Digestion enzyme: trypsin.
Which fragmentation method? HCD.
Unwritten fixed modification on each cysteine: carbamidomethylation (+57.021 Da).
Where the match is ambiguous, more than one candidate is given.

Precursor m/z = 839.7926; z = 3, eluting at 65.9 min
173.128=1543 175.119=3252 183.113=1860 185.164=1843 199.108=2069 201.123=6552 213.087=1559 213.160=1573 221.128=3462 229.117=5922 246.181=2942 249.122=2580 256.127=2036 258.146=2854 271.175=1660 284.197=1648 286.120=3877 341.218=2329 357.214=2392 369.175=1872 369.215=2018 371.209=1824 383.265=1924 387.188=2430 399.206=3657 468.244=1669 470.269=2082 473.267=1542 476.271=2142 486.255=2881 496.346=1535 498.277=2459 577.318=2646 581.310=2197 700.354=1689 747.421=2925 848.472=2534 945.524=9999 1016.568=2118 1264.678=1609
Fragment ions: 185.16 (int LV-CO), 199.11 (int PT), 201.12 (a2), 213.16 (int LV), 221.13 (int TF-CO), 229.12 (b2), 246.18 (y2), 249.12 (int TF), 256.13 (int PTG), 258.15 (int TGV), 271.18 (int VK(+43.01)), 286.12 (int PGM), 357.21 (y3-H2O), 369.18 (b4-H2O), 369.22 (int PTGL), 387.19 (b4), 399.21 (int PGML), 468.24 (b5-H2O), 473.27 (y9²⁺), 476.27 (y4), 486.26 (b5), 498.28 (int PGMLV), 577.32 (y5), 747.42 (y7), 848.47 (y8), 945.52 (y9), 1016.57 (y10), 1264.68 (y12)
Proposed peptide: VETGVVK(+43.01)PGMLVTFAPTGLTTEVK
Confidence: 40%
Observed mass: 2516.356 Da